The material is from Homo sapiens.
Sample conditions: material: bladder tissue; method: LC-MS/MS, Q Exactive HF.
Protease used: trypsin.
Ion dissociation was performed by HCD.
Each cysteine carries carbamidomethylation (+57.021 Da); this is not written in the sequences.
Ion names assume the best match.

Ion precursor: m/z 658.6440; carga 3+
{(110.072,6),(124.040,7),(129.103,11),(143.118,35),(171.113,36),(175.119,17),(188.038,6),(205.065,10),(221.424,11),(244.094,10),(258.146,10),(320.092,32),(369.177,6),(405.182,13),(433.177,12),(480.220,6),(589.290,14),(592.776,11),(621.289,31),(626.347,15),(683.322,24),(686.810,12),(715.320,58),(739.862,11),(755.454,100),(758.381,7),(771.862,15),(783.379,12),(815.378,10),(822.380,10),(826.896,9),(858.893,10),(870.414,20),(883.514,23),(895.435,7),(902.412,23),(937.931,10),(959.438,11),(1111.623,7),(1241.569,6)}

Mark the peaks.
715.320 y13^2, 171.113 b2, 143.118 a2, 621.289 y11^2, 683.322 y13-CH4SO^2, 902.412 y17^2, 870.414 y17-CH4SO^2, 175.119 y1, 771.862 y14^2, 589.290 y11-CH4SO^2, 783.379 y15-CH4SO^2, 686.810 y12^2, 959.438 y8, 592.776 y10^2, 739.862 y14-CH4SO^2, 815.378 y15^2, 822.380 y7, 258.146 b3, 937.931 y18^2, 858.893 y16^2, 826.896 y16-CH4SO^2, 758.381 y7-CH4SO, 895.435 y8-CH4SO, 110.072 imm. H, 1241.569 y11, 480.220 y8^2

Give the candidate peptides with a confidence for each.
VASSSLGMGPQHAM[Oxidation]QTAER
Conf.: almost certain

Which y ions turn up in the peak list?
y1, y7, y8, y10, y11, y12, y13, y14, y15, y16, y17 and y18.